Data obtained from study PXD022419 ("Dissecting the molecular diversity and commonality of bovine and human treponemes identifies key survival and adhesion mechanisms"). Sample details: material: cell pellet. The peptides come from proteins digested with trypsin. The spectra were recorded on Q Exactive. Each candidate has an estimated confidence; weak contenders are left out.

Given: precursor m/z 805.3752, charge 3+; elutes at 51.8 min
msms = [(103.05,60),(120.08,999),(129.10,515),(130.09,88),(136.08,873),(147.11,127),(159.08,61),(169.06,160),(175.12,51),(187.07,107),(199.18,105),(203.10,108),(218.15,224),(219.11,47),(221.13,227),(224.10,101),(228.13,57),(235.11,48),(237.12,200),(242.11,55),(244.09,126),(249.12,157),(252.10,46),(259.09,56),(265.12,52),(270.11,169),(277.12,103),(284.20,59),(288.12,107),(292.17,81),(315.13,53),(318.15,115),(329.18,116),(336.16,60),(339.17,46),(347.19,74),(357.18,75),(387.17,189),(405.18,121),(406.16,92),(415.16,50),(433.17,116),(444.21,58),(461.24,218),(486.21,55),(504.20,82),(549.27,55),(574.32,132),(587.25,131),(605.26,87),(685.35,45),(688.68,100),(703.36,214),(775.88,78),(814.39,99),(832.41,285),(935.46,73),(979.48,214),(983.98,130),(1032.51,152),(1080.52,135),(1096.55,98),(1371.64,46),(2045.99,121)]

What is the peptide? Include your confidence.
{"EGTYATYKESGFTFEELNEAK": "99%"}

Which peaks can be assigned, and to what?
120.08: F immonium
129.10: y1-H2O
130.09: y1-NH3
136.08: Y immonium
147.11: y1
159.08: a2
169.06: b2-H2O
187.07: b2
218.15: y2
221.13: int FT-CO
228.13: int LN
235.11: int YA
237.12: int TY-CO
244.09: int NE
249.12: int FT
259.09: int EE
265.12: int TY
270.11: b3-H2O
277.12: int FE
288.12: b3
292.17: int YK
315.13: int NEA
318.15: int TYA-H2O
329.18: y3-H2O
336.16: int TYA
339.17: int ELN-H2O
347.19: y3
357.18: int ELN
406.16: int FEE
433.17: b4-H2O
444.21: y4-NH3
461.24: y4
504.20: b5-H2O
574.32: y5
605.26: b6-H2O
685.35: y6-H2O
703.36: y6
814.39: y7-H2O
832.41: y7
979.48: y8
1080.52: y9
1371.64: y12

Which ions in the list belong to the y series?
y1, y2, y3, y4, y5, y6, y7, y8, y9 and y12.

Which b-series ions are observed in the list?
b2 and b3.

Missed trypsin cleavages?
1, after K8.